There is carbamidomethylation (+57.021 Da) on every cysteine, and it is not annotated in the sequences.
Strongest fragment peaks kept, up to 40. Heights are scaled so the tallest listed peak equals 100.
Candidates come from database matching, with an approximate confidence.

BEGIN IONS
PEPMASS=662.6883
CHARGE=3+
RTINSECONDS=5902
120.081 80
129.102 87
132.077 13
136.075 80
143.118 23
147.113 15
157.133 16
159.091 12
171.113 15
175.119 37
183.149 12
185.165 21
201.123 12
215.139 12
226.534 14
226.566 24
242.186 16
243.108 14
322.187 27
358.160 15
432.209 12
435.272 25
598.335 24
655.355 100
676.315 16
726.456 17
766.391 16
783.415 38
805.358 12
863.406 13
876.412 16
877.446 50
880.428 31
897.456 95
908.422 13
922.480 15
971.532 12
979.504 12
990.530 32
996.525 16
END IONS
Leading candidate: LKFMLEDLVNQGYIFR
Conf.: firm
Runners-up: -
Chemical formula: C93H144N22O24S
Share of listed intensity explained: 64%
Bonds covered: 10 of 15
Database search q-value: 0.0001
Species: Fervidobacterium pennivorans
Observed mass: 1985.043 Da
Fragment assignments: 175.119 y1; 322.187 y2; 435.272 y3; 598.335 y4; 655.355 y5; 783.415 y6; 897.456 y7; 996.525 y8; 242.186 b2; 877.446 b7; 990.530 b8; 766.391 y6-NH3; 880.428 y7-NH3; 979.504 y8-NH3; 243.108 int. NQ; 358.160 int. LED; 120.081 immonium F; 136.075 immonium Y

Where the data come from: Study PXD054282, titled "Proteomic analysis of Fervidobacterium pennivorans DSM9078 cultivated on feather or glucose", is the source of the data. This one is from Fervidobacterium pennivorans DSM 9078. The sample: strain: DSM 9078; genome: CP003260. Protein digestion was performed with trypsin. Instrument for these spectra: Orbitrap Exploris 480.